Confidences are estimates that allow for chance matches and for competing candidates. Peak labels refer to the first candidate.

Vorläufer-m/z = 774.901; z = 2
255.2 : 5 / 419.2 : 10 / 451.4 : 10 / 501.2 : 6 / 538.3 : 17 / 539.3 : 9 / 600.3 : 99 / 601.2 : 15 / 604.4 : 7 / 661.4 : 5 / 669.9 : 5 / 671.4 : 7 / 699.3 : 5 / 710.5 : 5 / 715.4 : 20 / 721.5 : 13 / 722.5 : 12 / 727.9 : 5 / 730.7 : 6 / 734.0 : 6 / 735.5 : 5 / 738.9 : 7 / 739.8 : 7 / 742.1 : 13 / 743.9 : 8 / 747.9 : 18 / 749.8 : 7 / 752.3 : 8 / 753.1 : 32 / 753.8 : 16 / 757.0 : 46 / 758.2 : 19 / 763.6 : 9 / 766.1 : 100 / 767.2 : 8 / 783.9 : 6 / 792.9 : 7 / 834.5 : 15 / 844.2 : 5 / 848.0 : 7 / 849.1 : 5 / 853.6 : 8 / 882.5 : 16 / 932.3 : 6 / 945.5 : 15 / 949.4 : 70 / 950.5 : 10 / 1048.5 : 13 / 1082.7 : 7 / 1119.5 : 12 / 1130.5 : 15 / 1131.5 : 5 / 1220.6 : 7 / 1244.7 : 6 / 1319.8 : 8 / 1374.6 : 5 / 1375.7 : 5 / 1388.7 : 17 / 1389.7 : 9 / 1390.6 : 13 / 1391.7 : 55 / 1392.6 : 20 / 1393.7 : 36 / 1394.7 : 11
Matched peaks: p-H2O++ at 766.1, y6 at 600.3, b6 at 949.4, y7 at 715.4, b5 at 834.5, y6 isotope at 601.2, y11 at 1130.5, y9 at 945.5, b7 at 1048.5, b8 at 1119.5, b6 isotope at 950.5, b1 at 419.2, b9 at 1220.6, b3 at 604.4, b6-NH3 at 932.3, y5 at 501.2, y11 isotope at 1131.5, y2-NH3 at 255.2, b11 isotope at 1375.7, b11 at 1374.6
Possible peptides: {"(+304.21)-NGQTEDVATGPR": "99%"}
Mods: a TMTpro tag on the N-terminus
Calculated mass: 1547.7864 Da
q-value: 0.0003
Protein match: Biorientation of chromosomes in cell division protein 1-like 1 (BOD1L1, Q8NFC6)
Location: 1499-1510
Protein's organism: Homo sapiens

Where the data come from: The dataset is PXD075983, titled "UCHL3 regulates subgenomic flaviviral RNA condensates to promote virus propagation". The sample was taken from Homo sapiens. Sample details: strain: HEK293; material: streptavidin pulldown of cell lysate; extract: biotinylated proteins (BASU proximity labelling, streptavidin enrichment); mixed conditions: ZIKV sfRNA-BoxB or control RNA motif, Zika virus or mock infection. Digestion was done with trypsin. The spectra come from Q Exactive HF, and fragmentation was by CID. Fragment masses are of low resolution, good to about 0.5 m/z.